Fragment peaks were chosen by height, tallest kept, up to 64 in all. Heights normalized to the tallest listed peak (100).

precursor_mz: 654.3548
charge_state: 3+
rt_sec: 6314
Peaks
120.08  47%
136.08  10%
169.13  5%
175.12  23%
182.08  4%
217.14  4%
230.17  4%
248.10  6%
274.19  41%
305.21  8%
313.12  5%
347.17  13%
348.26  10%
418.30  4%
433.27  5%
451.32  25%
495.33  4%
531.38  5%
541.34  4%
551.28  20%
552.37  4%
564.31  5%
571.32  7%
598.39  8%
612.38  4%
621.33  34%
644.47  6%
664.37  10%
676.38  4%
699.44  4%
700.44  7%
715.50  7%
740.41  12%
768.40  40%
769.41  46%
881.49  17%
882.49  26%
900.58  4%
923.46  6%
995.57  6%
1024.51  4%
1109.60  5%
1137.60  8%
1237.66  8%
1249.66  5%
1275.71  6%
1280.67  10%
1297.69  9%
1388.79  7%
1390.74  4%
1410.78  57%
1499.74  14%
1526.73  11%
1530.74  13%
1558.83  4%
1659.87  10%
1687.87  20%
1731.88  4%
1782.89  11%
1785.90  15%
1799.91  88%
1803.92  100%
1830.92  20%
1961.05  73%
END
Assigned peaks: nothing assigned
Proposed sequence: no confident match

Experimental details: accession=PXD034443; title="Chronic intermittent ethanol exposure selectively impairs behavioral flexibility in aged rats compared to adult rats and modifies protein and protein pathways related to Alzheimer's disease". The origin of the sample is Rattus norvegicus. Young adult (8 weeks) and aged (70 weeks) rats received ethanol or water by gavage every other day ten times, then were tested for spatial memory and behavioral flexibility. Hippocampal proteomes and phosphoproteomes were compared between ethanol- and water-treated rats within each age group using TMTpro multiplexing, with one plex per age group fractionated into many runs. The sample: material: hippocampus; time: aged (70 weeks old at start); tmt mix: ethanol gavage and water gavage rats; fraction: 18. Proteins were digested with trypsin. Spectrometer: Q Exactive HF.